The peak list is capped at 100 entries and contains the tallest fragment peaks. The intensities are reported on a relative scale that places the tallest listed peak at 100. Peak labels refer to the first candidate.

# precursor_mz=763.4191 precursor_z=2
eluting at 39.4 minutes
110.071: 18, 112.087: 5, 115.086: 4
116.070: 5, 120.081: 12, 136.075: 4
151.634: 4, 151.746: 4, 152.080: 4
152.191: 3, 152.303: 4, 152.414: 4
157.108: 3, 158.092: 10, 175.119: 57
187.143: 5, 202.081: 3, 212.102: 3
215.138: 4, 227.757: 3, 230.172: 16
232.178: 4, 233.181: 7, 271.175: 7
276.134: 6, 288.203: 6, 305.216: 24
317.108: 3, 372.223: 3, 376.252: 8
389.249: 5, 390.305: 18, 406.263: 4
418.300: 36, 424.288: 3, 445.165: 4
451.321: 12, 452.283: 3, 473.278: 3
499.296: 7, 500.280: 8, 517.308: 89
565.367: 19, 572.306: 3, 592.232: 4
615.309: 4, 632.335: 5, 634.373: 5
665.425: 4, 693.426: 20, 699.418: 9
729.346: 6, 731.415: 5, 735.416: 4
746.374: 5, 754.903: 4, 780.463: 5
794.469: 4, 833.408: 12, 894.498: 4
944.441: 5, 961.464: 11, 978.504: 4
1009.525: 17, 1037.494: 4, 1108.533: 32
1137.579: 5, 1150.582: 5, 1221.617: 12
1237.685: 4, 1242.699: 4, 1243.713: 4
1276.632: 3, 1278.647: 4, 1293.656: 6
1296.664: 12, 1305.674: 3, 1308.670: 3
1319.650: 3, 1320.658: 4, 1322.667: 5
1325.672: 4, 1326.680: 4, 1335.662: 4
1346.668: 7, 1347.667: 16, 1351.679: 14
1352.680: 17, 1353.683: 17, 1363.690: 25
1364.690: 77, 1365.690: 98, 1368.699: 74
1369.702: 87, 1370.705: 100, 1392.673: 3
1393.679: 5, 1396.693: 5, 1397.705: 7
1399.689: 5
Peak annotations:
ion	m/z
immonium R-NH3	112.087
immonium F	120.081
y1-H2O	157.108
y1-NH3	158.092
y1	175.119
y2-NH3	271.175
y2	288.203
tag ion	305.216
SND internal	317.108
y3-NH3	372.223
y3	389.249
a1	390.305
b1	418.300
QSND internal	445.165
y4-H2O	499.296
y4-NH3	500.280
y4	517.308
b2	565.367
y5-NH3	615.309
y5	632.335
a3	665.425
b3	693.426
y6-NH3	729.346
y6	746.374
p-NH3^2+	754.903
b4	780.463
y7	833.408
b5	894.498
y8-NH3	944.441
y8	961.464
b6	1009.525
y9	1108.533
b7	1137.579
b8-NH3	1221.617
Suggested sequence: [TMTpro]-LFQSNDQTLR
Posterior probability: 99%
Calculated monoisotopic mass: 1524.8221 Da | Precursor error: +1.0 ppm | Explained intensity: 37% | Backbone bonds with an ion: 9 of 9 | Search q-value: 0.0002 | Protein's organism: Homo sapiens | Precursor neutral mass: 1524.824 Da | Residues the ladder does not order: none

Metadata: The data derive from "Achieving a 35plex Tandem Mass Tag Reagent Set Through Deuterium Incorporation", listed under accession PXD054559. The specimen is from Homo sapiens. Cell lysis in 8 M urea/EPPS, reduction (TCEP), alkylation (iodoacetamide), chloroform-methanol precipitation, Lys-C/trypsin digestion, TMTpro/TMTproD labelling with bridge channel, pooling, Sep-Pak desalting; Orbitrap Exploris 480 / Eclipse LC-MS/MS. The sample: material: cells. Protein digestion was performed with trypsin. Dissociation method: HCD.